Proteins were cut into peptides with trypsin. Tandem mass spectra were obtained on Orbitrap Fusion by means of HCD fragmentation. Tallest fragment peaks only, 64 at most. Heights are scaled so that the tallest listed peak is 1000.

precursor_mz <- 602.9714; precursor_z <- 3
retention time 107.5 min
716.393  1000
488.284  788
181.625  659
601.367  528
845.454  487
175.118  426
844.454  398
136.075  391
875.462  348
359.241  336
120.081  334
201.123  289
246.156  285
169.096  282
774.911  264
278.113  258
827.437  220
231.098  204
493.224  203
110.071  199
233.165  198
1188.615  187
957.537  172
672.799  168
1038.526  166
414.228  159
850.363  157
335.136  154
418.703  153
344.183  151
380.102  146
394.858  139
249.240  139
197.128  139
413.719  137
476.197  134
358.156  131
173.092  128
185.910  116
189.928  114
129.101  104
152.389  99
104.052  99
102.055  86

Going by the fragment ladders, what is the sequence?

The precursor has m/z 602.9714 and charge 3+, which gives a neutral mass of 1805.892 Da.

Reading from the C-terminal end, the y series starts at water plus a proton (19.018):
y1 175.118: +156.100 = R
y2 246.156: +71.038 = A
y3 359.241: +113.085 = L/I
y4 488.284: +129.043 = E
y5 601.367: +113.083 = L/I
y6 716.393: +115.026 = D
y7 844.454: +128.061 = Q
y8 957.537: +113.083 = L/I
Gap from the last y ion to MH+: 849.36 = residues not identified by this step

Series: b; read from: N-terminus; start: a proton (1.007):
b2 278.113: +277.106 = possibly N + Y (order not shown)
b3 335.136: +57.023 = G
b(n) 850.363: +515.227 = residues not identified by this step

So far the sequence reads [277.106]G[515.227]LQDLELAR, with masses in place of the unread parts. Read L as L or I.

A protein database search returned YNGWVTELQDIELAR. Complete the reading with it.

Gap 277.106 -> YN (277.106)
Gap 515.227 -> WVTE (515.238)
Peptide mass: 1805.895 Da (calculated).

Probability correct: 0.99
Fragment assignments: 102.055 = immonium E; 136.075 = immonium Y; 175.118 = y1; 201.123 = internal VT; 231.098 = internal TE; 246.156 = y2; 278.113 = b2; 335.136 = b3; 344.183 = internal TEL; 359.241 = y3; 413.719 = y7-18^2; 488.284 = y4; 601.367 = y5; 716.393 = y6; 827.437 = y7-17; 844.454 = y7; 850.363 = b7; 957.537 = y8